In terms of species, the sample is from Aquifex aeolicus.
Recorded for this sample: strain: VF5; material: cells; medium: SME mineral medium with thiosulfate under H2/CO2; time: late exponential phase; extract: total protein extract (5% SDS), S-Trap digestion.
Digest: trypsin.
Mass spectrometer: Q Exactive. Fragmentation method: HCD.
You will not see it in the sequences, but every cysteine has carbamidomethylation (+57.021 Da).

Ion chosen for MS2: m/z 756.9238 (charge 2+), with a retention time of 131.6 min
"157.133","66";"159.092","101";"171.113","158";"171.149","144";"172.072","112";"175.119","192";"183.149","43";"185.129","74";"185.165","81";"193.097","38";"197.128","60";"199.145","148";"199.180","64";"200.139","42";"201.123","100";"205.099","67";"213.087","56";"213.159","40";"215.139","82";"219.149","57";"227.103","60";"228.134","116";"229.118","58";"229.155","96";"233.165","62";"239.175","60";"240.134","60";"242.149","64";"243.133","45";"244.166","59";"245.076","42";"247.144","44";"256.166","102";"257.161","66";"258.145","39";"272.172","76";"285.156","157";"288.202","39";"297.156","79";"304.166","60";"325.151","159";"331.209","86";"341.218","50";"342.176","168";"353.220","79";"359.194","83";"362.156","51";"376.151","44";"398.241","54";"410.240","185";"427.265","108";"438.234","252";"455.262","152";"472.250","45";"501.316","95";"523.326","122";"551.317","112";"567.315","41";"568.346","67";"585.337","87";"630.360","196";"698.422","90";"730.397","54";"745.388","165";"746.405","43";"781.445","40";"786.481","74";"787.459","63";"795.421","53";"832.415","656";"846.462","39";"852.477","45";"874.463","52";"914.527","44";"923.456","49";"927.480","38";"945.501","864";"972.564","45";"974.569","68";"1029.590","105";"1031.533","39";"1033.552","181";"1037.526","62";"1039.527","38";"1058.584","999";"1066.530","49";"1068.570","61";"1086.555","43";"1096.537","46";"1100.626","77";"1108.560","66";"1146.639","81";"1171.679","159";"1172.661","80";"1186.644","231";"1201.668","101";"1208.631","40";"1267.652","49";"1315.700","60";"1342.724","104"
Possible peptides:
1) GIGNILLSDEGLGVR | 0.99
Mods: none
Elemental formula: C65H113N19O22
Precursor mass error: +1.5 ppm
Cleavages seen: 11 of 14
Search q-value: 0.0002
From protein: HupD hydrogenase related function (hupD, O66898)
Taxon: Aquifex aeolicus
Cleavage: one end was not made by the enzyme
Order not shown by the fragments: G1-I2, G11-L12, G13-V14
Peak annotations: y_10 1058.584 | y_9 945.501 | y_8 832.415 | b_5-17 438.234 | y_6 630.360 | y_1 175.119 | b_4 342.176 | y_7 745.388 | b_4-17 325.151 | y_11 1171.679 | b_2 171.113 | IGN internal 285.156 | b_5 455.262 | b_3 228.134 | b_6-17 551.317 | GN internal 172.072 | y_4-17 427.265 | y_13 1342.724 | LS internal 201.123 | y_5 501.316 | y_3 331.209 | b_6 568.346 | y_2-17 257.161 | IGNI internal 398.241 | NIL internal 341.218 | a_3 200.139 | DE internal 245.076 | y_9-18 927.480